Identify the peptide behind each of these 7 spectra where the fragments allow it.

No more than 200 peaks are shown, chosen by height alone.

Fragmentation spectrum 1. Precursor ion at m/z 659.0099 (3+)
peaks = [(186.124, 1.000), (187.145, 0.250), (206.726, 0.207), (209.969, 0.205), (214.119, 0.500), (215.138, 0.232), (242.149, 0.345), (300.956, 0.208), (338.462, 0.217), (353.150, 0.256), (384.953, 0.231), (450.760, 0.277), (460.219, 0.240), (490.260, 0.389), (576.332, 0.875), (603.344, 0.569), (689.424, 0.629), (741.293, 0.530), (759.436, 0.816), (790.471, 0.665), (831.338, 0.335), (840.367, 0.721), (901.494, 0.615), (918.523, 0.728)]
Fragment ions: 186.124 is a2, 187.145 is int(TL-CO), 214.119 is b2, 215.138 is int(TL), 242.149 is int(LQ), 450.760 is y8-H2O 2+, 576.332 is y5, 689.424 is y6, 790.471 is y7, 831.338 is b7, 901.494 is y8-NH3, 918.523 is y8
Rank 1: NVNEMQDILQTLSTLQK (very likely)
Explained intensity: 58%

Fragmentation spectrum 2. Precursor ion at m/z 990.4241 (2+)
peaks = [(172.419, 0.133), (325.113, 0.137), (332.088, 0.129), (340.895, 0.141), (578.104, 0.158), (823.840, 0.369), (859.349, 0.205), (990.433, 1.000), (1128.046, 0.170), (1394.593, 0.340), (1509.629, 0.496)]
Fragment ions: 823.840 is y14 2+, 859.349 is y15 2+, 1394.593 is y12, 1509.629 is y13
Rank 1: YVAHDETNDC[+58.0055]NIGDTVR (very likely)

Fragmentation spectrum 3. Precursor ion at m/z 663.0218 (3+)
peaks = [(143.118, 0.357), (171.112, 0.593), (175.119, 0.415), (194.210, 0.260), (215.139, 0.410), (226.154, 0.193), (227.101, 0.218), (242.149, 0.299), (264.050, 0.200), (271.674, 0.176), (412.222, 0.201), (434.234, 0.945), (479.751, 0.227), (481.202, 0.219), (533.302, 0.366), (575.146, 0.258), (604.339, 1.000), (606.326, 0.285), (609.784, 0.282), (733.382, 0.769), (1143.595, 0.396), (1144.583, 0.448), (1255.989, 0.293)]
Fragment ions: 143.118 is a2, 171.112 is b2, 175.119 is y1, 226.154 is int(PK), 227.101 is int(PE), 242.149 is b3, 434.234 is y4, 533.302 is y5, 604.339 is y6, 733.382 is y7, 1143.595 is y11
Rank 1: VAAEFPKTPEALEAVSTAR (very likely)
Explained intensity: 63%

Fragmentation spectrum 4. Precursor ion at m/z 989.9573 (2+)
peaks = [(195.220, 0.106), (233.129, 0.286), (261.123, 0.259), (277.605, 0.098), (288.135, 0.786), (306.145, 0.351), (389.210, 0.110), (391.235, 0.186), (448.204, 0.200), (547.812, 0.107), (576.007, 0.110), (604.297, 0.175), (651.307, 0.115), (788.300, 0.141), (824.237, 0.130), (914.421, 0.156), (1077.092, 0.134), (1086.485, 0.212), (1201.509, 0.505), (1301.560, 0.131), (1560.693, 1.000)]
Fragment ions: 233.129 is int(PY-CO), 261.123 is int(PY), 288.135 is b3-H2O, 306.145 is b3, 448.204 is y4, 604.297 is y6, 914.421 is y8, 1086.485 is y10, 1201.509 is y11, 1560.693 is y14
Rank 1: FTGLPYVDGDYFGVDEGK (very likely)
Explained intensity: 74%

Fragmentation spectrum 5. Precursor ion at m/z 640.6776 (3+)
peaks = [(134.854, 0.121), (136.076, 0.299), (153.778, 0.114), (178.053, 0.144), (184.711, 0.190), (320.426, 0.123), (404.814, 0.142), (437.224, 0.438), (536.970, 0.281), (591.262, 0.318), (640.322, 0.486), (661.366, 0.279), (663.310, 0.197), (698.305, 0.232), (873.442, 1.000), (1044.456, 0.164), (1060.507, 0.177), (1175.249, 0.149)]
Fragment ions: 136.076 is imm(Y), 437.224 is y8 2+, 661.366 is y6, 873.442 is y8
Rank 1: ESKLNAIKYPDANSTLR (toss-up)

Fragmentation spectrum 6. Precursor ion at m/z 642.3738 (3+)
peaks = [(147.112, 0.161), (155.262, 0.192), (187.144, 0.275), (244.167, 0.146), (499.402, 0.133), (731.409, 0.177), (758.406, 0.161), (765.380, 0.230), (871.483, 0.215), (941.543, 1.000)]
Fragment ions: 731.409 is y6, 758.406 is b7, 871.483 is b8, 941.543 is y8
Rank 1: LIDKSSNILPLTVQDLR (very likely)
Explained intensity: 58%

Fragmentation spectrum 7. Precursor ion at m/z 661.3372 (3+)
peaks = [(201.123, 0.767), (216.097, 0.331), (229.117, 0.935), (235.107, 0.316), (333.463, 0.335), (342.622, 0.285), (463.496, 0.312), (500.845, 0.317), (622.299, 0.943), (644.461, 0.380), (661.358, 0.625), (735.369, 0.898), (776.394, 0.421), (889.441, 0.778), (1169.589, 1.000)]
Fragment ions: 201.123 is a2, 229.117 is b2, 622.299 is y5, 735.369 is y6, 1169.589 is y10
Rank 1: VEINNDKGYTLINEGFR (very likely)
Explained intensity: 53%

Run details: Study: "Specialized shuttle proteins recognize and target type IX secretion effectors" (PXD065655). The sample was sourced from Flavobacterium johnsoniae. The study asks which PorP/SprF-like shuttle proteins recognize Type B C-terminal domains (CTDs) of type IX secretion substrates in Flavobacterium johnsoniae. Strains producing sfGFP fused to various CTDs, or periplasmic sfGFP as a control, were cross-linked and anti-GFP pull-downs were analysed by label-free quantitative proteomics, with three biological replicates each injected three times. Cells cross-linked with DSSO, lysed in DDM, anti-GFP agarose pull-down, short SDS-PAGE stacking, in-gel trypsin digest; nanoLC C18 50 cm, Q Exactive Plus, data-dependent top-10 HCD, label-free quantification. Proteolysis was carried out with trypsin. Spectra were acquired on Q Exactive Plus. Peaks come from MaxQuant's processed lists, in which most multiply charged fragments are given as 1+.